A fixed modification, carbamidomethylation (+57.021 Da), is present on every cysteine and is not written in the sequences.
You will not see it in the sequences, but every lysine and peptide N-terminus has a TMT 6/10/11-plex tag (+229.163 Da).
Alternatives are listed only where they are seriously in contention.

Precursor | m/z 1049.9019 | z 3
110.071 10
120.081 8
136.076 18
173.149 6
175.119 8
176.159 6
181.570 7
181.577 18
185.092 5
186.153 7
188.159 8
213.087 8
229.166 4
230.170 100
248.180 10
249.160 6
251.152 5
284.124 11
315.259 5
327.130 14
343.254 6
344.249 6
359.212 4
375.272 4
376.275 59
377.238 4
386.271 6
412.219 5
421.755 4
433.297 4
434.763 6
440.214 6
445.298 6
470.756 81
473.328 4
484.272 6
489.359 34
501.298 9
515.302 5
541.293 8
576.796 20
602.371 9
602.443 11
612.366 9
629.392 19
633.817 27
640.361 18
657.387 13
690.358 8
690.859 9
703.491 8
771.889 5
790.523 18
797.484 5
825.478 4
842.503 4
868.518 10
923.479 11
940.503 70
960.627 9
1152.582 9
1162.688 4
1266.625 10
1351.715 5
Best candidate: RDGVPADPDNIYLTTGASDGISTILK (secure, 99%)
Formula: C132[13C]8H229N33[15N]2O46
Monoisotopic mass: 3146.6865 Da
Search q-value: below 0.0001
Protein match: Alanine aminotransferase 2 (Gpt2, Q8BGT5)
Location: 170-195
Assigned peaks: 136.076 immonium Y, 185.092 DP-CO internal, 213.087 DP internal, 230.170 tag ion, 251.152 b2(2+), 284.124 PAD internal, 327.130 PDN internal, 376.275 y1, 386.271 b1, 440.214 PDNI internal, 470.756 b7(2+), 484.272 b2-NH3, 489.359 y2, 501.298 b2, 541.293 b3-NH3, 576.796 b9(2+), 602.443 y3, 629.392 a4, 633.817 b10(2+), 640.361 b4-NH3, 657.387 b4, 690.358 b11(2+), 690.859 b11(2+) 13C, 703.491 y4, 771.889 b12(2+), 790.523 y5, 797.484 a6, 825.478 b6, 923.479 b7-NH3, 940.503 b7, 960.627 y7, 1152.582 b9, 1162.688 y9, 1266.625 b10

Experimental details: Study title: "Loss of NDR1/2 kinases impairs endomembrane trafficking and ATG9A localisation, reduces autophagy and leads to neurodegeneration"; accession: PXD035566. The material is from Mus musculus. Recorded for this sample: strain: C57BL/6J background; material: hippocampus; time: postnatal day 20; extract: total proteome (phospho-enrichment flow-through), high-pH reversed-phase fraction; tmt mix: 5 control and 5 Ndr1/2 double knockout hippocampi; fraction: high-pH fraction 4. Proteins were proteolysed with trypsin. Precursors were fragmented using HCD; instrument: Orbitrap Eclipse.